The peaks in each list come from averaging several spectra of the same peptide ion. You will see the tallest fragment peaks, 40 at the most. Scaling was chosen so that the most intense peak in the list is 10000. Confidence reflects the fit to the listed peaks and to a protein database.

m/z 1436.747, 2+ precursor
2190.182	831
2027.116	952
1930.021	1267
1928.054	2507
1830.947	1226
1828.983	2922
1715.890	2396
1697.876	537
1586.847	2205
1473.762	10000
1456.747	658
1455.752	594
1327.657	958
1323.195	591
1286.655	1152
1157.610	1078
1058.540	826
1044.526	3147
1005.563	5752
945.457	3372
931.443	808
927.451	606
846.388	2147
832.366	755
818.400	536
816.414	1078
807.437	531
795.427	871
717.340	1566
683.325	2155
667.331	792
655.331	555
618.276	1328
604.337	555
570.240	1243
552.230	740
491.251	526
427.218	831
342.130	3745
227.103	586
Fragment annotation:
667.331: y5
795.427: y6 +K
1005.563: y8 +PI
1473.762: y13
1586.847: y14 +I
1715.890: y15 +E
1828.983: y16 +I
1928.054: y17 +V
2027.116: y18 +V
2190.182: y19 +Y
570.240: b5
683.325: b6 +I
846.388: b7 +Y
945.457: b8 +V
1044.526: b9 +V
1157.610: b10 +I
1286.655: b11 +E
1455.752: y13-H2O
1456.747: y13-NH3
1697.876: y15-H2O
552.230: b5-H2O
927.451: b8-H2O
655.331: a6
818.400: a7
227.103: internal PE
342.130: internal PED
491.251: internal DIYV
618.276: internal PEDIY
717.340: internal PEDIYV
Peptide matches:
* DLPEDIYVVIEIPANADPIKYEIDK (90%)
Chemical formula: C132H206N28O43
Protein: Inorganic pyrophosphatase (ppa, P0A7A9)
Taxon: Escherichia coli

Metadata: The sample is from Escherichia coli. MS/MS fragmentation: HCD.